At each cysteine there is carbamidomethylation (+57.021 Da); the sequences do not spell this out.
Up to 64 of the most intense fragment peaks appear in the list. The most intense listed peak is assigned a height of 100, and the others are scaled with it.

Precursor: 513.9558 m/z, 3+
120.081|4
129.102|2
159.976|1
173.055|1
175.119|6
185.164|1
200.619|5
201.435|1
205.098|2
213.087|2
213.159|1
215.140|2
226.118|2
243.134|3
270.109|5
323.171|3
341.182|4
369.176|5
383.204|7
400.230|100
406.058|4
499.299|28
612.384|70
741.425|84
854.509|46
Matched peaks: {"y1 +R": 175.119, "y3 +PQ": 400.230, "y3++": 200.619, "y4 +V": 499.299, "y5 +L": 612.384, "y6 +E": 741.425, "y7 +L": 854.509, "b2 +FG": 205.098, "y3-NH3": 383.204, "int(DG)": 173.055, "int(VL-CO)": 185.164, "int(PD)": 213.087, "int(VL)": 213.159, "int(LE-CO)": 215.140, "int(PQ)": 226.118, "int(LE)": 243.134, "int(PDG)": 270.109, "int(PDGV)": 369.176, "imm. F": 120.081}
Best match: FGIPDGVLELVPQR (99%)
Elemental formula: C71H114N18O20; Mass error: -0.1 ppm; Observed mass: 1538.846 Da; Peptide ends: one end was not made by the enzyme; Order not fixed by the main ion series: F1-G2, I3-V7, P12-Q13

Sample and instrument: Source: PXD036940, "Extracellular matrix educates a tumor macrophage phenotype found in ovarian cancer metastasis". The origin of the sample is Homo sapiens. Sample conditions: clinical group: ovarian cancer metastasis; extract: ECM enrichment, urea solubilization, trypsin digest. Proteolytic enzyme: trypsin. Acquisition was done on Q Exactive.